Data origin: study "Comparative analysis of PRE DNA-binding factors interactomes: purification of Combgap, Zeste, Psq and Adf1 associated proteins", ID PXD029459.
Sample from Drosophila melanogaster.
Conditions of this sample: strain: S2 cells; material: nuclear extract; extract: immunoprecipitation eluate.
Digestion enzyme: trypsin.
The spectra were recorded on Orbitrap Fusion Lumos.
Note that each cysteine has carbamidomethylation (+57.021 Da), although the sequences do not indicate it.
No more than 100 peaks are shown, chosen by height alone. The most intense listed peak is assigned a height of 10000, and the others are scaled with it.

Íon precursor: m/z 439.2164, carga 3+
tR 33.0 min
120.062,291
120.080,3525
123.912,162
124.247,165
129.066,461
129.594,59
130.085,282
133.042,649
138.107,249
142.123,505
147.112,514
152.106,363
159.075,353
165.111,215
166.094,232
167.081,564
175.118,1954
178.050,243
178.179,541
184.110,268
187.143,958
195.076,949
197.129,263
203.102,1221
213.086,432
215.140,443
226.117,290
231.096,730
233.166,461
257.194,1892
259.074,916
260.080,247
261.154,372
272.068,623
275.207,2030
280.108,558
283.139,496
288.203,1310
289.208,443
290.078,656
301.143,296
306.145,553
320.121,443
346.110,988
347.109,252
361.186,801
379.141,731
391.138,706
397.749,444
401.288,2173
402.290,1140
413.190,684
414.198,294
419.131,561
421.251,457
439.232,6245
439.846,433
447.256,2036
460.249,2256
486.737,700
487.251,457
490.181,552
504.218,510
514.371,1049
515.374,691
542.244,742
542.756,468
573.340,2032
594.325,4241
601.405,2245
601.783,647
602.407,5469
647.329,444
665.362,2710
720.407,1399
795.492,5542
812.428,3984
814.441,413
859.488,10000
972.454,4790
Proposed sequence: LTECFAFGDKK
Estimated confidence: 0.99
Runners-up: nothing close
Elemental formula: C59H90N14O18S
Calculated monoisotopic mass: 1314.6278 Da
Explained intensity: 31%
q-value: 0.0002
Explained peaks: 120.080 imm F; 129.594 y2-NH3++; 130.085 y1-NH3; 133.042 imm C(cam); 138.107 y2++; 147.112 y1; 187.143 a2; 197.129 b2-H2O; 215.140 b2; 275.207 y2; 320.121 internal FGD; 379.141 internal CFA; 447.256 y4; 486.737 y8++; 504.218 b4; 542.244 y9-H2O++; 594.325 y5; 601.783 y10++; 665.362 y6; 812.428 y7; 972.454 y8